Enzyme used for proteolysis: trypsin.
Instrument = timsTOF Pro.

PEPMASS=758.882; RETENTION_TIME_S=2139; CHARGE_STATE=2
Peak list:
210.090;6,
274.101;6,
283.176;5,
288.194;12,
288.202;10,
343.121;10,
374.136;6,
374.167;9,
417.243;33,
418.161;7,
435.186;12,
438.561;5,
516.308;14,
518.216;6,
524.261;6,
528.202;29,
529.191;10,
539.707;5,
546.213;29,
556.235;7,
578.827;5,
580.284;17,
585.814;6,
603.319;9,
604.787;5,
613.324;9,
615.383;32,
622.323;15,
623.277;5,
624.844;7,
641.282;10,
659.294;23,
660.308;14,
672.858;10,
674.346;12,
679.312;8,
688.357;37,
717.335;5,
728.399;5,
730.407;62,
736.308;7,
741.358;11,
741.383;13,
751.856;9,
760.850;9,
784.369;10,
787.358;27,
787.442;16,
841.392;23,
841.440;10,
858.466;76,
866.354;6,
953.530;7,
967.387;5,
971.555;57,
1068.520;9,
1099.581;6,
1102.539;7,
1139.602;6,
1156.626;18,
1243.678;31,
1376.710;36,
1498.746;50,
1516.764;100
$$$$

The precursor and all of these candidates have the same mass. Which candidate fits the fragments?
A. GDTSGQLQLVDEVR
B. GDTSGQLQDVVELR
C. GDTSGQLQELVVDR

Choice B, GDTSGQLQDVVELR.

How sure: very high
Ions assigned: 274.10 [b3] | 288.20 [y2] | 343.12 [b4-18] | 374.17 [internal-TSGQ] | 417.24 [y3] | 418.16 [b5] | 516.31 [y4] | 518.22 [a6] | 528.20 [b6-18] | 529.19 [b6-17] | 546.21 [b6] | 578.83 [y10^2+] | 613.32 [y11-18^2+] | 615.38 [y5] | 622.32 [y11^2+] | 641.28 [b7-18] | 659.29 [b7] | 672.86 [y12^2+] | 730.41 [y6] | 787.36 [b8] | 841.44 [y7-17] | 858.47 [y7] | 953.53 [y8-18] | 971.56 [y8] | 1139.60 [y10-17] | 1156.63 [y10] | 1243.68 [y11] | 1516.76 [precursor]